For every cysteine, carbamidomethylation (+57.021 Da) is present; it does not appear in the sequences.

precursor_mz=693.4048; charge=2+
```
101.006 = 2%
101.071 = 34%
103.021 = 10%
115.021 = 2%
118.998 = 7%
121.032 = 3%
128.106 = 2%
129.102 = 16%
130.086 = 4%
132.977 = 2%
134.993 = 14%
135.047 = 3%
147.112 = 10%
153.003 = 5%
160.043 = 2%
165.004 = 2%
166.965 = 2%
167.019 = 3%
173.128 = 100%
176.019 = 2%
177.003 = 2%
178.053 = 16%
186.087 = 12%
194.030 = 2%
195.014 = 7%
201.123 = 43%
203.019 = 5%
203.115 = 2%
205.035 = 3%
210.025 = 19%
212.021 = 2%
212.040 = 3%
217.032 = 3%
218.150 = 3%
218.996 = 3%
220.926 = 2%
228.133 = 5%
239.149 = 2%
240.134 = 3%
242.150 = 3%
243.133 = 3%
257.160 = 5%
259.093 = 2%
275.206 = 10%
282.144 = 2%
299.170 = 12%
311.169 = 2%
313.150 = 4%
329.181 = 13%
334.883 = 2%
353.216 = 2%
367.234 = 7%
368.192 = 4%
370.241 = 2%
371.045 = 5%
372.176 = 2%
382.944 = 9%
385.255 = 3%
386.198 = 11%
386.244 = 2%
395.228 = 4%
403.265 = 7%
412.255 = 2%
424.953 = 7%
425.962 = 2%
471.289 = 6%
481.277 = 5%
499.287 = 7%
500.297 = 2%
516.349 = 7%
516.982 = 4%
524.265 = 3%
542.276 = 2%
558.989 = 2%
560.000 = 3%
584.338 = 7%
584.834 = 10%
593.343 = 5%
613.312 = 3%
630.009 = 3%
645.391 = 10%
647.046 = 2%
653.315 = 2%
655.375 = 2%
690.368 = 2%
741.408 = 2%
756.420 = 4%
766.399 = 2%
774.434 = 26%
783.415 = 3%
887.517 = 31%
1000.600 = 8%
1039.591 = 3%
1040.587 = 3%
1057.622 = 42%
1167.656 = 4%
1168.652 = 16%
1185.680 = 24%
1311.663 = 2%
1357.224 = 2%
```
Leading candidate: TVQGLIEELQKK, probability 0.99
PTMs: none
Calculated monoisotopic mass: 1384.7926 Da
Precursor mass error: +1.8 ppm
Intensity explained: 69%
Cleavages seen: 10 of 11
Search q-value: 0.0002
Order not fixed by the main ion series: T1-V2
Assignments: immonium Q at 101.071; y1-H2O at 129.102; y1-NH3 at 130.086; y1 at 147.112; a2 at 173.128; int(QG) at 186.087; b2 at 201.123; int(VQ) at 228.133; int(LQ) at 242.150; int(IE) at 243.133; int(QK) at 257.160; int(EE) at 259.093; y2 at 275.206; int(QGL) at 299.170; b3-H2O at 311.169; b3 at 329.181; b4-H2O at 368.192; int(LQK) at 370.241; int(IEE) at 372.176; y3-H2O at 385.255; b4 at 386.198; y3 at 403.265; int(QGLI) at 412.255; a5 at 471.289; b5-H2O at 481.277; b5 at 499.287; y4 at 516.349; y10-H2O^2 at 584.338; y10-NH3^2 at 584.834; y10^2 at 593.343; y5 at 645.391; b7 at 741.408; y6-H2O at 756.420; y6 at 774.434; y7 at 887.517; y8 at 1000.600; y9-NH3 at 1040.587; y9 at 1057.622; y10-NH3 at 1168.652; y10 at 1185.680

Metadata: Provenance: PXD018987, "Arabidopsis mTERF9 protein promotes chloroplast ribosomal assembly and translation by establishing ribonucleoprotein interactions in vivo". The sample was sourced from Arabidopsis thaliana. The enzyme used for digestion was trypsin. Note that the instrument was Q Exactive.